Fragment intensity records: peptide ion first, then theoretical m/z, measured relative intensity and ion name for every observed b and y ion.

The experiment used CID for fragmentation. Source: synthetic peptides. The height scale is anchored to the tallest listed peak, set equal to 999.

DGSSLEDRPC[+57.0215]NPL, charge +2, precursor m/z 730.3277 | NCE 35
229.155 315 y2
260.088 25 b3
343.198 86 y3
347.120 24 b4
436.208 23 y7(2+)
460.204 90 b5
479.217 19 b9(2+)
503.228 37 y4
557.271 110 y9(2+)
559.233 51 b10(2+)
589.246 463 b6
600.281 730 y5
616.254 371 b11(2+)
644.304 122 y11(2+)
664.780 388 b12(2+)
672.814 191 y12(2+)
704.273 289 b7
756.382 172 y6
860.374 639 b8
871.409 367 y7
957.427 47 b9
1000.452 486 y8
1113.536 155 y9
1117.458 262 b10
1200.568 71 y10
1231.501 999 b11
1328.554 2 b12

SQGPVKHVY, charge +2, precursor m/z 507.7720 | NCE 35
182.081 74 y1
216.098 171 b2
273.119 42 b3
281.150 153 y2
299.171 1 b6(2+)
323.190 1 y5(2+)
367.701 129 b7(2+)
370.172 4 b4
371.716 23 y6(2+)
400.227 225 y7(2+)
417.235 999 b8(2+)
464.256 24 y8(2+)
469.241 42 b5
546.303 58 y4
597.336 30 b6
645.372 13 y5
734.394 193 b7
742.425 91 y6
799.446 373 y7
833.463 47 b8

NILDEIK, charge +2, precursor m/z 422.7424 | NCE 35
147.113 46 y1
228.134 252 b2
260.197 89 y2
309.179 10 y5(2+)
341.218 182 b3
365.721 89 y6(2+)
389.239 41 y3
456.245 30 b4
504.266 505 y4
585.288 49 b5
617.350 999 y5
698.372 40 b6
730.435 31 y6

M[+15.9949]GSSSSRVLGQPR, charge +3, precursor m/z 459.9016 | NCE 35
175.119 54 y1
200.619 16 y3(2+)
205.064 317 b2
229.130 13 y4(2+)
272.172 86 y2
285.672 24 y5(2+)
292.096 95 b3
335.206 33 y6(2+)
355.150 44 b7(2+)
379.128 30 b4
400.230 66 y3
404.685 108 b8(2+)
413.256 108 y7(2+)
456.772 2 y8(2+)
457.252 21 y4
489.737 27 b10(2+)
500.288 255 y9(2+)
543.804 999 y10(2+)
553.767 26 b11(2+)
570.336 170 y5
587.320 645 y11(2+)
602.293 49 b12(2+)
615.831 367 y12(2+)
669.404 40 y6
709.293 17 b7
808.362 18 b8
912.537 2 y8
921.446 3 b9
978.467 1 b10

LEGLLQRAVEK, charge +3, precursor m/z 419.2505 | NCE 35
147.113 4 y1
188.116 1 y3(2+)
243.134 110 b2
276.155 2 y2
300.155 7 b3
301.685 3 y5(2+)
365.714 8 y6(2+)
375.224 1 y3
413.239 14 b4
422.256 2 y7(2+)
441.264 1 b8(2+)
446.261 1 y4
478.798 9 y8(2+)
490.798 2 b9(2+)
507.309 999 y9(2+)
526.324 1 b5
555.319 3 b10(2+)
571.830 158 y10(2+)
602.362 1 y5
654.382 1 b6
730.421 1 y6
810.483 1 b7
843.505 1 y7
881.520 1 b8
980.589 1 b9

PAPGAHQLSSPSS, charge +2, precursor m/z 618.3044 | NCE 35
193.082 19 y2
266.137 9 b6(2+)
266.150 9 b3
290.135 570 y3
323.171 36 b4
377.167 218 y4
386.709 10 b8(2+)
394.208 46 b5
421.704 16 y8(2+)
430.225 12 b9(2+)
457.222 2 y9(2+)
464.199 83 y5
473.741 43 b10(2+)
522.267 75 b11(2+)
531.267 396 b6
534.259 999 y11(2+)
565.783 411 b12(2+)
569.778 82 y12(2+)
577.283 416 y6
659.326 542 b7
705.341 139 y7
772.410 339 b8
842.400 104 y8
859.442 362 b9
913.437 22 y9
946.474 705 b10
970.459 25 y10
1043.527 1 b11
1067.512 352 y11
1130.559 1 b12
1138.549 14 y12

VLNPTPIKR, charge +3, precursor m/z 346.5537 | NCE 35
175.119 4 y1
213.160 144 b2
257.179 8 y4(2+)
303.214 1 y2
307.703 7 y5(2+)
327.203 30 b3
356.229 93 y6(2+)
413.251 999 y7(2+)
416.298 1 y3
424.255 1 b4
432.271 1 b8(2+)
469.793 124 y8(2+)
513.351 26 y4
525.303 1 b5
614.398 1 y5
622.356 1 b6
711.451 2 y6
735.440 1 b7

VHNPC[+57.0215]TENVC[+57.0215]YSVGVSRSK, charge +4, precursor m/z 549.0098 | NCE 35
176.092 1 b3(2+)
192.787 2 y5(3+)
211.794 1 y6(3+)
224.619 9 b4(2+)
234.145 7 y2
237.135 55 b2
239.143 5 y4(2+)
244.817 4 y7(3+)
288.677 9 y5(2+)
304.634 50 b5(2+)
317.188 13 y6(2+)
328.182 2 y9(3+)
351.178 54 b3
355.158 26 b6(2+)
366.722 25 y7(2+)
381.526 33 y10(3+)
390.246 6 y3
410.238 95 y8(2+)
414.548 57 y11(3+)
419.679 153 b7(2+)
448.230 15 b4
452.563 110 y12(3+)
476.701 59 b8(2+)
477.278 55 y4
491.769 113 y9(2+)
495.577 50 y13(3+)
526.235 172 b9(2+)
529.259 104 y14(3+)
571.785 573 y10(2+)
576.346 15 y5
582.603 8 y15(3+)
606.250 18 b10(2+)
608.261 51 b5
614.954 98 y16(3+)
621.319 275 y11(2+)
633.368 26 y6
652.968 55 y17(3+)
678.340 999 y12(2+)
682.976 12 b18(3+)
687.782 6 b11(2+)
698.655 81 y18(3+)
709.309 35 b6
731.298 7 b12(2+)
732.436 17 y7
742.862 239 y13(2+)
793.386 280 y14(2+)
809.343 27 b14(2+)
838.351 30 b7
873.401 3 y15(2+)
902.393 3 b16(2+)
952.394 18 b8
982.532 1 y9
1047.478 1 y18(2+)
1051.463 7 b9

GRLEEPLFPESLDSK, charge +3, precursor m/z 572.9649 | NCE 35
175.090 1 y3(2+)
214.130 1 b2
234.145 40 y2
275.148 1 y5(2+)
293.153 1 b5(2+)
327.214 1 b3
339.669 1 y6(2+)
341.680 23 b6(2+)
349.172 7 y3
388.195 456 y7(2+)
398.222 109 b7(2+)
456.257 12 b4
461.729 455 y8(2+)
462.256 455 y4
471.756 999 b8(2+)
520.282 28 b9(2+)
549.288 21 y5
566.798 7 y10(2+)
584.803 4 b10(2+)
585.299 28 b5
628.320 7 b11(2+)
631.319 2 y11(2+)
678.330 18 y6
682.352 13 b6
684.862 18 b12(2+)
695.840 3 y12(2+)
742.375 26 b13(2+)
775.383 552 y7
795.436 255 b7
922.452 95 y8
942.504 249 b8
1035.536 3 y9
1039.557 1 b9
1132.589 1 y10
1168.600 1 b10
1368.716 1 b12

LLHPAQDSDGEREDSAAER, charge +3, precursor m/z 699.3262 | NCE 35
223.622 3 y4(2+)
227.175 8 b2
304.162 4 y2
364.234 999 b3
375.199 4 y3
388.208 3 b7(2+)
389.172 1 y7(2+)
446.236 17 y4
461.287 7 b4
467.223 85 y8(2+)
532.324 33 b5
533.268 314 y5
560.255 757 y10(2+)
582.270 2 b11(2+)
617.768 10 y11(2+)
648.295 40 y6
660.321 69 b12(2+)
660.383 69 b6
661.284 395 y12(2+)
718.798 70 y13(2+)
724.842 13 b13(2+)
775.410 137 b7
777.337 31 y7
782.827 231 y14(2+)
825.871 5 b15(2+)
861.390 6 b16(2+)
862.442 14 b8
896.908 21 b17(2+)
933.438 16 y8
935.402 534 y17(2+)
961.430 127 b18(2+)
977.469 239 b9
1034.490 3 b10
1062.481 2 y9
1119.503 102 y10
1163.533 12 b11
1319.634 1 b12
1321.562 13 y12
1436.588 1 y13
1564.647 1 y14
1635.684 1 y15

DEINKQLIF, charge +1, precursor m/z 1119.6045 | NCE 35
358.161 15 b3
472.204 48 b4
520.313 6 y4
600.299 66 b5
648.408 54 y5
728.357 209 b6
762.451 46 y6
841.441 307 b7
875.535 41 y7
954.525 999 b8
1004.578 70 y8

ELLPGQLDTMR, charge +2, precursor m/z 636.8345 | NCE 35
243.134 128 b2
306.159 10 y2
318.163 1 y5(2+)
356.218 128 b3
382.192 1 y6(2+)
407.207 64 y3
410.703 1 y7(2+)
453.271 3 b4
459.229 999 y8(2+)
510.292 6 b5
515.771 286 y9(2+)
522.234 44 y4
572.313 15 y10(2+)
638.351 1 b6
751.435 27 b7
763.377 10 y6
820.398 34 y7
866.462 7 b8
917.451 746 y8
967.509 4 b9
1030.535 35 y9
1098.550 4 b10
1143.619 4 y10

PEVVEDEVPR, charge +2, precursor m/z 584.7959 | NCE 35
175.119 18 y1
227.103 525 b2
272.172 308 y2
308.158 4 y5(2+)
326.171 524 b3
371.240 152 y3
425.239 215 b4
471.748 18 y8(2+)
500.283 301 y4
536.269 37 y9(2+)
554.282 177 b5
615.310 379 y5
669.309 248 b6
744.352 824 y6
798.352 117 b7
843.421 903 y7
897.420 230 b8
942.489 999 y8
994.473 12 b9
1071.532 107 y9

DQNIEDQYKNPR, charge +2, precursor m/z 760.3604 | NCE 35
244.093 198 b2
272.172 318 y2
358.136 265 b3
386.215 471 y3
403.219 21 y6(2+)
460.733 28 y7(2+)
471.220 224 b4
514.310 260 y4
525.254 56 y8(2+)
581.796 219 y9(2+)
600.262 98 b5
624.778 41 b10(2+)
638.818 497 y10(2+)
673.305 21 b11(2+)
677.373 319 y5
702.847 999 y11(2+)
715.289 171 b6
805.432 754 y6
843.348 66 b7
920.458 561 y7
1006.411 164 b8
1049.501 994 y8
1134.506 54 b9
1162.585 217 y9
1248.549 248 b10
1276.628 137 y10
1345.602 13 b11